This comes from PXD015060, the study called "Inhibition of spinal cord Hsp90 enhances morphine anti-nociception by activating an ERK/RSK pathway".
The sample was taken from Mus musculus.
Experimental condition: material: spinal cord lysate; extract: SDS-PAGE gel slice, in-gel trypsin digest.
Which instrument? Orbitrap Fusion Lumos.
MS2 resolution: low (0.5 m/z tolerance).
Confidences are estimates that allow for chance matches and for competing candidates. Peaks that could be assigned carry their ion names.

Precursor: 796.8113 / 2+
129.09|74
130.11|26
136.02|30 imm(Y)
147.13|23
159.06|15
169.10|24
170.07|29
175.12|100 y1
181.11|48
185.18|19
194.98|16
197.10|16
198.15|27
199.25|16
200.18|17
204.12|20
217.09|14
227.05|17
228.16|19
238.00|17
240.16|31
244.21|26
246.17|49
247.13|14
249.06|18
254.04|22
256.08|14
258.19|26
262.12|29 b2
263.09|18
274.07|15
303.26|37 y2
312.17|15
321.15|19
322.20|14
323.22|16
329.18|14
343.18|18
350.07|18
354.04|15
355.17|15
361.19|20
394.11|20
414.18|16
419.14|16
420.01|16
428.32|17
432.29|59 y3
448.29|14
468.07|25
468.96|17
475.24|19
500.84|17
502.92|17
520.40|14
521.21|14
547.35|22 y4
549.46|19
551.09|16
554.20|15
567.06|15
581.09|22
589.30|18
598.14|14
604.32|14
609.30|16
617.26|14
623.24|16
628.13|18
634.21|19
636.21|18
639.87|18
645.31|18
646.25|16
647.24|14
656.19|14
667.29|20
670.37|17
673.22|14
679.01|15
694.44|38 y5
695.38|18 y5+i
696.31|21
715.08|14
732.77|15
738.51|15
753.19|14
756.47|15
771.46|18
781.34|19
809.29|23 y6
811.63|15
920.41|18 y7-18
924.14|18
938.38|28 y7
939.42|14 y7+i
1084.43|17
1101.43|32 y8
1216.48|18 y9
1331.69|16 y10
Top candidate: NM(ox)DDYEDFDEKR
How sure: 0.99
Molecular formula: C65H93N17O28S | Calculated mass: 1591.6097 Da | Precursor mass error: -1.0 ppm | Intensity explained: 23% | Protein: G-protein coupled receptor-associated protein LMBRD2 (Lmbrd2, Q8C561) | Residues: 286-297 | Taxon: Mus musculus | Measured neutral mass: 1591.608 Da | Residues the ladder does not order: N1-M2